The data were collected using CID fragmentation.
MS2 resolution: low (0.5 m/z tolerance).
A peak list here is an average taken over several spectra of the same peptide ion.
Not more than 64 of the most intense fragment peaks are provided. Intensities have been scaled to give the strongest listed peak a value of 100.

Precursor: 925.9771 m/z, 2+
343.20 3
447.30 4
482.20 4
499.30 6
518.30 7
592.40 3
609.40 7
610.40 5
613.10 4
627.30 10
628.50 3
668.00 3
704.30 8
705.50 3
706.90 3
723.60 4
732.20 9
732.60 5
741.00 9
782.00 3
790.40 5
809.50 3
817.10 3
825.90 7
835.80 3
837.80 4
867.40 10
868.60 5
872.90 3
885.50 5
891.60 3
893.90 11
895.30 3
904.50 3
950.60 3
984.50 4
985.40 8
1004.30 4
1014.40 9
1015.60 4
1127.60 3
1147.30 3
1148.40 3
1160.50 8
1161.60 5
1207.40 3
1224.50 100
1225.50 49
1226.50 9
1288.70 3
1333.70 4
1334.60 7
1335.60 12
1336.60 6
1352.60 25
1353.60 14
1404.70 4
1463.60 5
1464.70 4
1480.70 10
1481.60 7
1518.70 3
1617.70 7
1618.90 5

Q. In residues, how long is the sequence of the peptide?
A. The peptide has 16 residues.

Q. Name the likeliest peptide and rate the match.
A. LSAVQQPIM(+15.99)YWANVSK (secure, 99%)

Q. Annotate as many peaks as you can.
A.
447.30	y4
518.30	y5
704.30	y6
867.40	y7
1014.40	y8
1127.60	y9
1224.50	y10
1352.60	y11
1480.70	y12
741.00	y12 2+
790.40	y13 2+
825.90	y14 2+
499.30	b5
627.30	b6
984.50	b9
1333.70	b11
1404.70	b12
1518.70	b13
1617.70	b14
1334.60	y11-H2O
1335.60	y11-NH3
1463.60	y12-NH3
482.20	b5-NH3
609.40	b6-H2O
343.20	a4
868.60	y7 13C
1015.60	y8 13C
1225.50	y10 13C
1336.60	y11-NH3 13C
1353.60	y11 13C
1464.70	y12-NH3 13C
1481.60	y12 13C

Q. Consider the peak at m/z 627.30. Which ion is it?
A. Assignment for m/z 627.30: b6, i.e. the first 6 residues (LSAVQQ), charge 1+.

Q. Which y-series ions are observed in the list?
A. y4, y5, y6, y7, y8, y9, y10, y11, y12, y13 and y14.

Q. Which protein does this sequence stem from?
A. ATP synthase subunit g, mitochondrial (atp20, Q09774), residues 41 to 56.

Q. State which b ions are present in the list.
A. b5, b6, b9, b11, b12, b13 and b14.